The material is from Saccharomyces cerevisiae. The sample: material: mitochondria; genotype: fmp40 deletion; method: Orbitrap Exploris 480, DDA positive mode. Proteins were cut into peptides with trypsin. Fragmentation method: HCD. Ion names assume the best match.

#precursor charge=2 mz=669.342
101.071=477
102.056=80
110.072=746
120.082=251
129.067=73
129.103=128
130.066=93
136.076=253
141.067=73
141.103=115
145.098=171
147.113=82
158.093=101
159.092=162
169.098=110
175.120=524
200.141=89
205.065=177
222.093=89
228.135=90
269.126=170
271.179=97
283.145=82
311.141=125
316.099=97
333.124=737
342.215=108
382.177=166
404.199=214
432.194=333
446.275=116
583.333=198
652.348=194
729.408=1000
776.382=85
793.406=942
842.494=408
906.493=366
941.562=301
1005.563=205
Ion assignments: 101.071 -> imm(Q); 120.082 -> imm(F); 141.067 -> b2-CH4SO; 158.093 -> y1-NH3; 175.120 -> y1; 205.065 -> b2; 269.126 -> b3-CH4SO; 271.179 -> y2-NH3; 316.099 -> b3-NH3; 333.124 -> b3; 404.199 -> a4; 432.194 -> b4; 729.408 -> y6-CH4SO; 776.382 -> y6-NH3; 793.406 -> y6; 842.494 -> y7-CH4SO; 906.493 -> y7; 941.562 -> y8-CH4SO; 1005.563 -> y8
Call: M(+15.99)GQVLPFNM(+15.99)IR
How sure: almost certain
PTMs: oxidation on M1 and oxidation on M9 | Calculated mass: 1336.6632 Da | Matched intensity: 67% | Cleavages seen: 5 of 10 | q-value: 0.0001 | Taxon: Saccharomyces cerevisiae | Observed mass: 1336.669 Da